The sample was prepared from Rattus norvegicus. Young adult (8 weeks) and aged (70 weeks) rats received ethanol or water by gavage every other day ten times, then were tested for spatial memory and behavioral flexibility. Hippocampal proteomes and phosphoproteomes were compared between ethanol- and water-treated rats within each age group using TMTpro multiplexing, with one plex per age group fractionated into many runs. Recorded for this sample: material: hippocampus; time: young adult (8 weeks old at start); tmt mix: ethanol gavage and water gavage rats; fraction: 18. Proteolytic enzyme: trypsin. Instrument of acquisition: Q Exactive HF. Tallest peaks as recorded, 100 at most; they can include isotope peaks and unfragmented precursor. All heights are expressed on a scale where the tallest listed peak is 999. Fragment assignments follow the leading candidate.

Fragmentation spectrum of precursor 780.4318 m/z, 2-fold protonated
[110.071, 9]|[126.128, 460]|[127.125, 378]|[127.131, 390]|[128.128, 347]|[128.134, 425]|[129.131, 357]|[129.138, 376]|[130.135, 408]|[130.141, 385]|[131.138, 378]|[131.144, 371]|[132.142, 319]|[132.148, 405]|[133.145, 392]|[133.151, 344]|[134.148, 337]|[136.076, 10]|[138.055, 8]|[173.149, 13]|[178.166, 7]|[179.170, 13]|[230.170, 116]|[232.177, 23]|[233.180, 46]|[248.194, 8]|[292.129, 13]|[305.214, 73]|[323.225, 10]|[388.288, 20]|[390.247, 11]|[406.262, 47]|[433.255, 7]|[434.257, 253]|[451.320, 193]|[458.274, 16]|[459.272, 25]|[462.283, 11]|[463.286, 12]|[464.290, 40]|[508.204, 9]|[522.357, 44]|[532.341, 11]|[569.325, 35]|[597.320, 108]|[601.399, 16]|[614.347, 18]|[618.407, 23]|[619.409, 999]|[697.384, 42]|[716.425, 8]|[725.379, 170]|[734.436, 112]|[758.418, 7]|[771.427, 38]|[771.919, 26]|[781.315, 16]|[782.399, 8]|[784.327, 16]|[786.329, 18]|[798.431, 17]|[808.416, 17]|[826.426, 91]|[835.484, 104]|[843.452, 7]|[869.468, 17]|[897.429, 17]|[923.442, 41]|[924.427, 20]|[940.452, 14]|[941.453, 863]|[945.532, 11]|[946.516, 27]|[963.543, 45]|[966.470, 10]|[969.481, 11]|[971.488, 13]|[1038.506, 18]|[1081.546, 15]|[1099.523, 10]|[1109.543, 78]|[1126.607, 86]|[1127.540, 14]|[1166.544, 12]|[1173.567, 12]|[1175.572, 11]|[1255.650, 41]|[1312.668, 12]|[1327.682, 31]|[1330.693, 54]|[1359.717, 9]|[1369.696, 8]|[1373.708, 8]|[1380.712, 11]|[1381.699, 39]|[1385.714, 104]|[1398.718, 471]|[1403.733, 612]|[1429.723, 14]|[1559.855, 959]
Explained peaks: 126.128 -> reporter, 127.125 -> reporter, 127.131 -> reporter, 128.128 -> reporter, 128.134 -> reporter, 129.131 -> reporter, 129.138 -> reporter, 130.135 -> reporter, 130.141 -> reporter, 131.138 -> reporter, 131.144 -> reporter, 132.142 -> reporter, 132.148 -> reporter, 133.145 -> reporter, 133.151 -> reporter, 134.148 -> reporter, 136.076 -> Imm-Y, 292.129 -> internal YQ, 305.214 -> tag ion, 406.262 -> a1, 434.257 -> b1, 451.320 -> y1, 508.204 -> internal YQTD, 522.357 -> y2, 569.325 -> a2, 597.320 -> b2, 601.399 -> y3-H2O, 619.409 -> y3, 697.384 -> a3, 716.425 -> y4-H2O, 725.379 -> b3, 734.436 -> y4, 771.427 -> prec-H2O 2+, 798.431 -> a4, 808.416 -> b4-H2O, 826.426 -> b4, 835.484 -> y5, 923.442 -> b5-H2O, 924.427 -> b5-NH3, 941.453 -> b5, 945.532 -> y6-H2O, 946.516 -> y6-NH3, 963.543 -> y6, 1038.506 -> b6, 1081.546 -> a7, 1109.543 -> b7, 1126.607 -> y7, 1559.855 -> prec
Peptide candidates:
#1 (tmtpro)-EYQTDPAK(tmtpro)	secure, 99%
Mods: a TMTpro tag on the N-terminus and a TMTpro tag on K8
Calculated monoisotopic mass: 1558.8488 Da
Explained intensity: 84%
Organism: Rattus norvegicus
Neutral mass: 1558.849 Da
Order not shown by the fragments: none